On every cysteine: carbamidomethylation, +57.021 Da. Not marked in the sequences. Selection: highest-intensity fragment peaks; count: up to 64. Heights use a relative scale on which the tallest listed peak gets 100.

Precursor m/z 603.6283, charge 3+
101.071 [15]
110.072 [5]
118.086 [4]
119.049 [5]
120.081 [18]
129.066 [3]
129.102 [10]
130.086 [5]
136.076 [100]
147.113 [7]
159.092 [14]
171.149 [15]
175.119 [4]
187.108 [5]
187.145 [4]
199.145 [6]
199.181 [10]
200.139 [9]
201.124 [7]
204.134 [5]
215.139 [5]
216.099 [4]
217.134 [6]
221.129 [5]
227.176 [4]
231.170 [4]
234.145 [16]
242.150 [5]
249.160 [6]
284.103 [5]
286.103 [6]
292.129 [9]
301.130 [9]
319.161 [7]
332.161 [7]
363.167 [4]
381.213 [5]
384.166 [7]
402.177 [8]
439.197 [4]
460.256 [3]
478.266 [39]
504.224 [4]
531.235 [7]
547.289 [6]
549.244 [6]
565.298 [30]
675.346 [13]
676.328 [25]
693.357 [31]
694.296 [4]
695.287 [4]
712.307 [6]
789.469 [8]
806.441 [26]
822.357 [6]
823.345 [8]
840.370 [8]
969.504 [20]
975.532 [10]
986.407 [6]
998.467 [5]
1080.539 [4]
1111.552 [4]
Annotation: 147.113 y1 +K; 234.145 y2 +S; 381.213 y3 +F; 478.266 y4 +P; 565.298 y5 +S; 693.357 y6 +Q; 806.441 y7 +L; 969.504 y8 +Y; 301.130 b2 +WN; 402.177 b3 +T; 549.244 b4 +F; 712.307 b5 +Y; 840.370 b6 +Q; 129.102 y1-H2O; 130.086 y1-NH3; 460.256 y4-H2O; 547.289 y5-H2O; 675.346 y6-H2O; 676.328 y6-NH3; 1080.539 y9-NH3; 284.103 b2-NH3; 384.166 b3-H2O; 531.235 b4-H2O; 694.296 b5-H2O; 695.287 b5-NH3; 822.357 b6-H2O; 823.345 b6-NH3; 986.407 b7-NH3; 216.099 NT internal; 242.150 LQ internal; 292.129 YQ internal; 332.161 SPF internal; 363.167 NTF internal; 439.197 FYQ internal; 101.071 Imm-Q; 120.081 Imm-F; 136.076 Imm-Y; 159.092 Imm-W
Putative peptide: WNTFYQYLQSPFSK
Match confidence: confident, 99%
Modifications: none | Elemental formula: C88H117N19O23 | Theoretical neutral mass: 1807.8570 Da | Precursor error: +3.4 ppm | Bond coverage: 12 of 13 | Protein match: Protein LEG1 homolog (LEG1, Q6P5S2) | Protein's organism: Homo sapiens | Observed mass: 1807.863 Da | Order taken from the database: W1-N2

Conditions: In terms of species, the sample is from Homo sapiens. Sample details: material: stimulated saliva; extract: LysC and trypsin digest; method: nano-LC C18 reversed phase, Q Exactive HF, top12 DDA HCD. The protease used was trypsin. Peptide fragmentation: HCD.